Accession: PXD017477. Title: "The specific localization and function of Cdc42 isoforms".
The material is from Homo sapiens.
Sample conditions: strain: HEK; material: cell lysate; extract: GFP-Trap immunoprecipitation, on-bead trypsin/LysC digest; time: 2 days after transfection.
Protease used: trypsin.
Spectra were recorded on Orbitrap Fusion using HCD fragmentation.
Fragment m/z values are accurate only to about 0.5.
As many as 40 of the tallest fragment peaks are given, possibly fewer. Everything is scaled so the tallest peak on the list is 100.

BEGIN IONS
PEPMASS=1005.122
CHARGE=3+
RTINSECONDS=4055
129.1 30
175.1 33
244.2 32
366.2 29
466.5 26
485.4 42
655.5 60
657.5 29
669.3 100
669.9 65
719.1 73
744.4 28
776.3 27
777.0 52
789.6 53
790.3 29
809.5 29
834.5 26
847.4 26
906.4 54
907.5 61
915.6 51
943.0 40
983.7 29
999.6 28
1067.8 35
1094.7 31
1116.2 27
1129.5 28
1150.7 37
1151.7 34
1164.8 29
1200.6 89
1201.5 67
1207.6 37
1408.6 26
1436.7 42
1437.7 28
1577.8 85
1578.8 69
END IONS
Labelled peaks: 175.1: y1 | 244.2: b2 | 669.3: b10++ | 719.1: b11++ | 776.3: y6-NH3 | 789.6: y13++ | 809.5: a6 | 907.5: y15++ | 943.0: y16++ | 1129.5: b8 | 1150.7: y9 | 1151.7: y9 isotope | 1200.6: b9 | 1201.5: b9 isotope | 1207.6: y10 | 1408.6: a11 | 1436.7: b11 | 1437.7: b11 isotope | 1577.8: y13 | 1578.8: y13 isotope
Top candidate: SREYWDYEAHVPSWGNQDDYQLVR, strong
PTMs: none; Theoretical neutral mass: 3012.3427 Da; Intensity explained: 58%; Cleavages seen: 8 of 23; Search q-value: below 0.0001; Protein: Casein kinase II subunit alpha' (CSNK2A2, P19784); Location: 21-44; Order taken from the database: S1-R2, E3-E8, P12-W14, N16-V23